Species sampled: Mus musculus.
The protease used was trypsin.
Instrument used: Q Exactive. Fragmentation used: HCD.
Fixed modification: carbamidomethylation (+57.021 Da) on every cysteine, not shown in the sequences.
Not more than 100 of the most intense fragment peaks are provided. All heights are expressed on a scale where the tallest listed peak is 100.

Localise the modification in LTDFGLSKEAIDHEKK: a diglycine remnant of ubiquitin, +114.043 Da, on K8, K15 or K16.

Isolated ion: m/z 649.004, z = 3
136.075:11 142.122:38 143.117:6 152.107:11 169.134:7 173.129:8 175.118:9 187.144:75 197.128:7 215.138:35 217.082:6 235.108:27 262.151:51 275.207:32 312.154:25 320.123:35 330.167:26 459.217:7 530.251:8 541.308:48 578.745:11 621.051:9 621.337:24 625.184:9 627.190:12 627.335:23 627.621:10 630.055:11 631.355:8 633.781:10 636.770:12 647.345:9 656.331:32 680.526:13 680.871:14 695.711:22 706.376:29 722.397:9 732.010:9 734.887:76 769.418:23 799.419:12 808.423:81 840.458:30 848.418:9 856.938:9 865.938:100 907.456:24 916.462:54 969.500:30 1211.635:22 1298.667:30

Modified at K8: LTDFGLSK[GG]EAIDHEKK. Checked against y2 at 275.207, y4 at 541.308 and y5 at 656.331: K8 fits, no fit for K15. A fit to y2 at 275.207, y4 at 541.308 and y5 at 656.331 is obtained with K8 and not with K16.

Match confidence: very high, 99%
Peak labels: [(187.144, "a2"), (197.128, "b2-H2O"), (215.138, "b2"), (217.082, "internal TD"), (262.151, "y4-H2O^2+"), (275.207, "y2"), (312.154, "b3-H2O"), (320.123, "internal DFG"), (330.167, "b3"), (459.217, "internal SK[GG]E"), (541.308, "y4"), (656.331, "y5"), (706.376, "y11^2+"), (734.887, "y12^2+"), (769.418, "y6"), (799.419, "y13-H2O^2+"), (808.423, "y13^2+"), (840.458, "y7"), (856.938, "y14-H2O^2+"), (865.938, "y14^2+"), (907.456, "y15-H2O^2+"), (916.462, "y15^2+"), (969.500, "y8"), (1211.635, "y9"), (1298.667, "y10")]